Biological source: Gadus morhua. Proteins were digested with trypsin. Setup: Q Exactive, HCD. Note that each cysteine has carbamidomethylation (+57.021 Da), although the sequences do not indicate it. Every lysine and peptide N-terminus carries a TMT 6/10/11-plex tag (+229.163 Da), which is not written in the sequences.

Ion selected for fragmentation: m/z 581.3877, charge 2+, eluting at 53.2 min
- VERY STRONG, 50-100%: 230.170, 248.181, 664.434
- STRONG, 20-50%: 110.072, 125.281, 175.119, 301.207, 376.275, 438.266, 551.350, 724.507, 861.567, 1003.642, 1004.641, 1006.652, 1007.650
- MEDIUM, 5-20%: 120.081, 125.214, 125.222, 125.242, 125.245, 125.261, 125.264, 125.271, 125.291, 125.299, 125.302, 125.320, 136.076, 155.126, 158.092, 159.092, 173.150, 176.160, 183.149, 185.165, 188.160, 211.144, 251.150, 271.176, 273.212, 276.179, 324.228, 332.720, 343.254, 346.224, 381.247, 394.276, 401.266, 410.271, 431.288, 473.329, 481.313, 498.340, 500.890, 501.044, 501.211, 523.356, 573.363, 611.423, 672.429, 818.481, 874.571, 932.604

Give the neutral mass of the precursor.
It is 1160.761 Da, since (m/z − 1.00728) × 2 gives that value.

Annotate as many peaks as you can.
  110.07 imm(H)
  158.09 y1-NH3
  175.12 y1
  230.17 whole tag
  271.18 y2-NH3
  273.21 a1
  301.21 b1
  324.23 internal-LLP
  332.72 b4²⁺
  381.25 b5²⁺
  410.27 a2
  431.29 y7²⁺
  438.27 b2
  481.31 y4-NH3
  498.34 y4
  523.36 a3
  551.35 b3
  611.42 y5
  664.43 b4
  724.51 y6
  861.57 y7
  874.57 b6

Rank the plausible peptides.
* AHLLPLLR - 0.99

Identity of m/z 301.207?
m/z 301.207: b1, the first residue (A), charge 1+.

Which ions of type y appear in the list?
y1, y4, y5, y6 and y7.

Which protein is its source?
Pterin-4-alpha-carbinolamine dehydratase (A0A8C5CEX3), residues 17 to 24.

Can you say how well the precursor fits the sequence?
By calculation the m/z is 581.3871, which means an error of +1.0 ppm.